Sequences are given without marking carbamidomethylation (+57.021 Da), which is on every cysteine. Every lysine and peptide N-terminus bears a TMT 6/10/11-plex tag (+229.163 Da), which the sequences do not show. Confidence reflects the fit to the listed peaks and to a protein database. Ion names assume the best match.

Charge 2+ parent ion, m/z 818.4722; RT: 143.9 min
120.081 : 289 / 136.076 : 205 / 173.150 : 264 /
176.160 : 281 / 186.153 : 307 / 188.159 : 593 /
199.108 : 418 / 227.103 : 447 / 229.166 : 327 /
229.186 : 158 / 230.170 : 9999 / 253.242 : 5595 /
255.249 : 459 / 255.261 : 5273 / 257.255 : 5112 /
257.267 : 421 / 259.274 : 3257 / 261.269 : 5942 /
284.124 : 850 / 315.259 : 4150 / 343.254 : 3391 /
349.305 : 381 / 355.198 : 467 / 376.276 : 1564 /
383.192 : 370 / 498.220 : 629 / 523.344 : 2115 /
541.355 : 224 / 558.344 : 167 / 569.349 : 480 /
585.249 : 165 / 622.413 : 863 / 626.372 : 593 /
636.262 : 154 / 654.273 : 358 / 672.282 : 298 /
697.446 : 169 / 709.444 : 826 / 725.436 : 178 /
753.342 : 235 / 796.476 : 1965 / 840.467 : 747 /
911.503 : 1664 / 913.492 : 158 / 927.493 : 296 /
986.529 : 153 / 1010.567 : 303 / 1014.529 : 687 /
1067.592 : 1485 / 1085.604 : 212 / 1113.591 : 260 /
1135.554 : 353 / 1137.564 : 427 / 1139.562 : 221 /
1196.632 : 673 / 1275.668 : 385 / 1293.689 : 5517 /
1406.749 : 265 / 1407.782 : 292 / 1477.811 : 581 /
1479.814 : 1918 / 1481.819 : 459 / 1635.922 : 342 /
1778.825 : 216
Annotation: y1 +K 376.28, y2 +F 523.34, y3 +V 622.41, y4 +S 709.44, y5 +S 796.48, y6 +D 911.50, y7 +V 1010.57, y8 +G 1067.59, y9 +E 1196.63, y10 +P 1293.69, b1 +L 343.25, b3 +PE 569.35, b4 +G 626.37, b5 +V 725.44, b6 +D 840.47, b7 +S 927.49, b8 +S 1014.53, b9 +V 1113.59, y10-18 1275.67, a1 315.26, a3 541.36, a5 697.45, a8 986.53, a9 1085.60, internal PEG 284.12, internal PEGV 383.19, internal PEGVD 498.22, internal PEGVDS 585.25, immonium F 120.08, intact tag 230.17
Peptide: LPEGVDSSVFK (confidence 0.99)
Elemental formula: C69[13C]8H124N14[15N]2O22; Precursor mass error: +0.8 ppm; Matched intensity: 53%; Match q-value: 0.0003; Species: Mytilus galloprovincialis; Observed mass: 1634.930 Da; Order taken from the database: none

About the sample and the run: Source species: Mytilus galloprovincialis. Sample details: run type: fraction series; material: gills; mixed conditions: control, solvent control (acetone) and TDCPP 10 µg/L at 7 and 28 days; extract: high pH reversed-phase peptide fraction; fraction: fraction 5. Enzyme: trypsin. MS instrument: LTQ Orbitrap Elite.